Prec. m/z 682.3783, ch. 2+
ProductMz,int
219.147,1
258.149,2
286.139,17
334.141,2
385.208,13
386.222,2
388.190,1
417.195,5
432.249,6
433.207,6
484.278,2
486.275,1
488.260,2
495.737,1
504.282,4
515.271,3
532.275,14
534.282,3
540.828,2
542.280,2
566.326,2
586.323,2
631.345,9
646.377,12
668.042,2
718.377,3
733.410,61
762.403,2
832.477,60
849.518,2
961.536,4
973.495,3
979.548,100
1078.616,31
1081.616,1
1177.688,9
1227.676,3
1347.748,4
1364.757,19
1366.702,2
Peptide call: GEVVFVSK[hydroxyisobutyryl]DVAK (90%)
Mods: hydroxyisobutyrylation on K8
Backbone bonds with an ion: 7 of 11
Protein: Ketohexokinase (Khk, P97328)
Protein's organism: Mus musculus
Neutral mass: 1362.742 Da
Peptide ends: one end was not made by the enzyme
Assignments:
286.139  b3
385.208  b4
417.195  SK[hydroxyisobutyryl]D internal
432.249  y4
504.282  a5
515.271  b9-H2O²⁺
532.275  b5
631.345  b6
646.377  y5
718.377  b7
733.410  y6
832.477  y7
961.536  y8-H2O
979.548  y8
1078.616  y9
1177.688  y10

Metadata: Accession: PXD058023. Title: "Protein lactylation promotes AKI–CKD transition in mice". The sample was sourced from Mus musculus. Sample details: material: kidney. The enzyme used for digestion was trypsin. For these measurements the instrument was timsTOF Pro. Multiply charged fragments may be listed at their singly charged m/z, since the data were charge-deconvoluted.